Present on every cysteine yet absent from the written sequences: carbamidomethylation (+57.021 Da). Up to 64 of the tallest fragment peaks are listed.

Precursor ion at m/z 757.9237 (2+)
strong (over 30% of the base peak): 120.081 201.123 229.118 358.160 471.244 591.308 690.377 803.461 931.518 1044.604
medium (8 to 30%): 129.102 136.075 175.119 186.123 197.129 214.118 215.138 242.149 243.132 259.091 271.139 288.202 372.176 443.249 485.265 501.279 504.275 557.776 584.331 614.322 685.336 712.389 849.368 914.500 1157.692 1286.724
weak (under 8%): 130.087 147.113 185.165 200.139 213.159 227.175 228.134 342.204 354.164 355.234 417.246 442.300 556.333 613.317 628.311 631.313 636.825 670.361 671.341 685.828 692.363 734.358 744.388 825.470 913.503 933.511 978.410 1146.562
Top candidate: VEEILQIVSSELR 99%
Share of listed intensity explained: 74%; Bonds covered: 11 of 12; Protein: Cell division protein FtsA (ftsA, A0ABM5LW25); Protein's organism: Bacillus atrophaeus; Order not fixed by the main ion series: V1-E2
Peaks accounted for: 175.119 (y1); 185.165 (internal IV-CO); 201.123 (a2); 213.159 (internal IV); 215.138 (internal EI-CO); 227.175 (internal IL); 229.118 (b2); 242.149 (internal LQ); 243.132 (internal EI); 259.091 (internal EE); 288.202 (y2); 354.164 (internal EEI-H2O); 355.234 (internal ILQ); 358.160 (b3); 372.176 (internal EEI); 417.246 (y3); 443.249 (a4); 471.244 (b4); 504.275 (y4); 556.333 (a5); 584.331 (b5); 591.308 (y5); 690.377 (y6); 712.389 (b6); 803.461 (y7); 825.470 (b7); 913.503 (y8-H2O); 914.500 (y8-NH3); 931.518 (y8); 1044.604 (y9); 1157.692 (y10); 1286.724 (y11)

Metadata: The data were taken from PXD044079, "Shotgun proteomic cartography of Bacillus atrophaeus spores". The sample was obtained from Bacillus atrophaeus ATCC 9372. Sample details: strain: ATCC 9372; material: spores; extract: SDS-PAGE single band, trypsin digest. Proteins were subjected to digestion with trypsin. The experiment used Q Exactive HF as its mass spectrometer.